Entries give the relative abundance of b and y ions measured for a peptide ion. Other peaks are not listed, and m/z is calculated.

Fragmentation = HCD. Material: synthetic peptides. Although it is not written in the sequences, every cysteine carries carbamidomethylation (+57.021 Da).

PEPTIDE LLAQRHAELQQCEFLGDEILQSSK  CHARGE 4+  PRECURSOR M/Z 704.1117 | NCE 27
	147.113 = 7 y1
	225.121 = 1 y4²⁺
	227.175 = 5 b2
	234.145 = 5 y2
	281.663 = 2 y5²⁺
	321.177 = 19 y3
	387.556 = 2 b10³⁺
	430.242 = 5 b11³⁺
	449.235 = 17 y4
	460.259 = 3 b8²⁺
	483.586 = 4 b12³⁺
	516.801 = 5 b9²⁺
	526.600 = 6 b13³⁺
	545.293 = 7 y10²⁺
	562.320 = 35 y5
	580.830 = 19 b10²⁺
	582.372 = 1 b5
	644.860 = 37 b11²⁺
	675.404 = 18 y6
	724.875 = 18 b12²⁺
	751.376 = 1 b19³⁺
	789.396 = 100 b13²⁺
	804.446 = 10 y7
	862.930 = 74 b14²⁺
	891.422 = 2 y15²⁺
	919.473 = 25 y8
	947.964 = 6 y16²⁺
	976.495 = 72 y9
	1005.497 = 9 b17²⁺
	1032.595 = 3 b9
	1070.018 = 18 b18²⁺
	1089.579 = 16 y10
	1126.560 = 6 b19²⁺
	1160.653 = 3 b10
	1236.647 = 8 y11

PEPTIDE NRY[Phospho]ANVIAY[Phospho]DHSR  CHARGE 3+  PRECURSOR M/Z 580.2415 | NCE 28
	175.119 = 7 y1
	200.109 = 2 y3²⁺
	262.151 = 3 y2
	350.134 = 10 b5²⁺
	379.137 = 3 y5²⁺
	399.210 = 14 y3
	399.668 = 18 b6²⁺
	414.655 = 25 y6²⁺
	471.197 = 16 y7²⁺
	514.237 = 8 y4
	585.218 = 7 b4
	699.261 = 41 b5
	739.287 = 3 b11²⁺
	757.266 = 27 y5
	798.329 = 72 b6
	828.304 = 100 y6
	911.414 = 10 b7
	941.388 = 28 y7

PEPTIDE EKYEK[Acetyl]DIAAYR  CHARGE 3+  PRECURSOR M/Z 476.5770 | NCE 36
	175.119 = 24 y1
	258.145 = 4 b2
	338.182 = 15 y2
	409.219 = 47 y3
	421.208 = 6 b3
	480.257 = 100 y4
	550.251 = 4 b4
	593.341 = 17 y5
	708.367 = 12 y6
	720.356 = 2 b5
	835.383 = 12 b6

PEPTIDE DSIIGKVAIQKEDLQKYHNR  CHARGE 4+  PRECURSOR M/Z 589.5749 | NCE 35
	175.119 = 35 y1
	203.066 = 43 b2
	213.614 = 7 y3²⁺
	289.162 = 25 y2
	295.146 = 13 y4²⁺
	316.150 = 39 b3
	359.193 = 11 y5²⁺
	423.222 = 4 y6²⁺
	426.221 = 62 y3
	429.234 = 8 b4
	444.234 = 5 y10³⁺
	479.764 = 29 y7²⁺
	486.256 = 5 b5
	486.920 = 1 y11³⁺
	524.615 = 6 y12³⁺
	537.278 = 15 y8²⁺
	548.294 = 9 y13³⁺
	581.316 = 20 y14³⁺
	589.284 = 100 y4
	589.672 = 6 b16³⁺
	601.799 = 29 y9²⁺
	624.015 = 25 y15³⁺
	641.872 = 3 b12²⁺
	643.022 = 89 y16³⁺
	644.026 = 18 b17³⁺
	665.847 = 53 y10²⁺
	680.716 = 79 y17³⁺
	699.385 = 5 b13²⁺
	717.379 = 47 y5
	729.876 = 35 y11²⁺
	747.422 = 2 y19³⁺
	784.456 = 17 b8
	786.418 = 37 y12²⁺
	821.937 = 83 y13²⁺
	845.438 = 17 y6
	871.471 = 55 y14²⁺
	897.540 = 3 b9
	935.518 = 3 y15²⁺
	958.522 = 11 y7
	964.029 = 20 y16²⁺
	965.536 = 3 b17²⁺
	1025.599 = 3 b10
	1073.549 = 9 y8
	1202.591 = 9 y9
	1330.686 = 4 y10

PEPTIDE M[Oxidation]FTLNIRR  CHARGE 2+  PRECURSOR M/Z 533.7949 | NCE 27
	175.119 = 100 y1
	295.111 = 33 b2
	386.743 = 14 y6²⁺
	396.159 = 20 b3
	460.277 = 11 y7²⁺
	558.347 = 14 y4
	623.286 = 9 b5
	671.431 = 8 y5
	772.479 = 21 y6
	892.471 = 50 b7

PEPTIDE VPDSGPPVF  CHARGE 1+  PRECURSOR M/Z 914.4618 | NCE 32
	197.128 = 7 b2
	362.207 = 13 y3
	399.187 = 3 b4
	456.209 = 7 b5
	459.260 = 100 y4
	516.282 = 7 y5
	553.262 = 8 b6
	603.314 = 3 y6
	650.314 = 12 b7
	749.383 = 11 b8
	815.393 = 18 y8